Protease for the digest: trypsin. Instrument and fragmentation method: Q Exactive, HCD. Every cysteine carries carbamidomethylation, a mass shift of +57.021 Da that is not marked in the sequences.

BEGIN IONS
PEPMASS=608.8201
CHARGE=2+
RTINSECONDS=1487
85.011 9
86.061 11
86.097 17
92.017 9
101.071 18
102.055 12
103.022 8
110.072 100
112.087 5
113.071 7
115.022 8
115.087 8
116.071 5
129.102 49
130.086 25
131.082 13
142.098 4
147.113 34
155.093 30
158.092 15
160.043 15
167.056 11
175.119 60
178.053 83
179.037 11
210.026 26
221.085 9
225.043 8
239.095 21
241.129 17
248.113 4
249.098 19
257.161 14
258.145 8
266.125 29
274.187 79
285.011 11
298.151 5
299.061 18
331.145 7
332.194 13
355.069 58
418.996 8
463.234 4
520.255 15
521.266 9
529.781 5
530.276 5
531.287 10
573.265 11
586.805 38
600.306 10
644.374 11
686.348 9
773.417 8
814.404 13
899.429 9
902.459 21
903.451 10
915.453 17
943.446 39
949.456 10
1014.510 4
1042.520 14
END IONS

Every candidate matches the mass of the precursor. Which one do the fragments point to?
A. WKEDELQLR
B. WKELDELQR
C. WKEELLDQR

Candidate C.

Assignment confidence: strong
Peaks accounted for:
imm. L/I	86.097
imm. Q	101.071
imm. E	102.055
imm. R-NH3	112.087
y1-NH3	158.092
y1	175.119
b2-NH3	298.151
y4	531.287
b4	573.265
prec-NH3 2+	600.306
y5	644.374
b5	686.348
y6	773.417
y7	902.459
b8	1042.520